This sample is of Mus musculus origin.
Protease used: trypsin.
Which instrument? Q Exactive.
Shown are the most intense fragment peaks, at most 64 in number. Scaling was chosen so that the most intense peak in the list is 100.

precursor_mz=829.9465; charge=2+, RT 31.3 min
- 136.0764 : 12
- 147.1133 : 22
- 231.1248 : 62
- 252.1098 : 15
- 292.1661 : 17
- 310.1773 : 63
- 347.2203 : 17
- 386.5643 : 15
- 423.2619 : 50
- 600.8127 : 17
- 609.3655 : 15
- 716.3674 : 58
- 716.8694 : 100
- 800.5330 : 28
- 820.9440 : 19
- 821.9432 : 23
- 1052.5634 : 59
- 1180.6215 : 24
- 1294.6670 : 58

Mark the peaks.
716.8694 y12²⁺ 13C | 310.1773 y2 | 1052.5634 y9 | 716.3674 y12²⁺ | 1294.6670 y11 | 423.2619 y3 | 1180.6215 y10 | 147.1133 y1 | 820.9440 precursor-H2O²⁺ | 292.1661 y2-H2O | 347.2203 b3-H2O | 609.3655 y5 | 252.1098 int(HN) | 136.0764 Y immonium

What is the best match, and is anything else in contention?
{"VKHNQENISSVLYK": 0.99}

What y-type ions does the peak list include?
y1, y2, y3, y5, y9, y10, y11 and y12.